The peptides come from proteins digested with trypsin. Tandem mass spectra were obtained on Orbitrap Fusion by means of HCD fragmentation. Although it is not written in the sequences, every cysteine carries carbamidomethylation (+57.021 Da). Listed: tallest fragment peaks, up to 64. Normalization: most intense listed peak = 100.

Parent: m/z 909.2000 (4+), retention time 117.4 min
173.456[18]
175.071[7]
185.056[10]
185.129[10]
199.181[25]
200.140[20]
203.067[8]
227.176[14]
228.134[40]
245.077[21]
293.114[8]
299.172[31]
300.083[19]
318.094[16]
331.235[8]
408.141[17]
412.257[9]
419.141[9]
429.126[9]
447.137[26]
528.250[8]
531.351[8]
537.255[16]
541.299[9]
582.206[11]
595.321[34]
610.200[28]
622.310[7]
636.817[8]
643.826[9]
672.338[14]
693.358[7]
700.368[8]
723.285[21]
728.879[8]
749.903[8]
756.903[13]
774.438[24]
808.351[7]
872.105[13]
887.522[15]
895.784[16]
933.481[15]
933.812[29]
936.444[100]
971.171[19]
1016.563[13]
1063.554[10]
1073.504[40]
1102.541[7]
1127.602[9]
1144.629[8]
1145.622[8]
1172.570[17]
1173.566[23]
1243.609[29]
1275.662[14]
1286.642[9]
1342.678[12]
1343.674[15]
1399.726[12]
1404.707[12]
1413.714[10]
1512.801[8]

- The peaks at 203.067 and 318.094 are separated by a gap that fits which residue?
  For a gap of 115.027, the match is aspartate (D), with residue mass 115.027.

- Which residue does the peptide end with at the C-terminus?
  Lysine, K.

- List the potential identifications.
  DSDEYIIIATSRPETMLADVAVAVHPEDERYK
Match confidence: 99%

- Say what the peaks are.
  175.071 a2
185.056 b2-18
185.129 internal IA
199.181 internal II-28
203.067 b2
227.176 internal II
245.077 internal DE
293.114 internal EY
300.083 b3-18
318.094 b3
408.141 internal DEY
419.141 a4
429.126 b4-18
447.137 b4
528.250 y8-18^2
537.255 y8^2
582.206 a5
595.321 y4
610.200 b5
622.310 y10^2
723.285 b6
756.903 y13^2
872.105 y23^3
895.784 y24^3
933.481 y25^3
933.812 y25^3 M+1
936.444 y7
971.171 y26^3
1073.504 y8
1172.570 y9
1173.566 y9 M+1
1243.609 y10
1342.678 y11
1343.674 y11 M+1
1399.726 y25^2
1413.714 y12

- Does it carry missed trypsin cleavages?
  Missed cleavages: 1; C-terminal to R30.

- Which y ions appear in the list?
  y4, y7, y8, y9, y10, y11, y12, y13, y23, y24, y25 and y26.

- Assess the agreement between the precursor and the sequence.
  From the calculated m/z, 909.1990, an error of +1.1 ppm follows.

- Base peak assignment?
  Ion y7 is the peak at m/z 936.444: the last 7 residues (PEDERYK), charge 1+.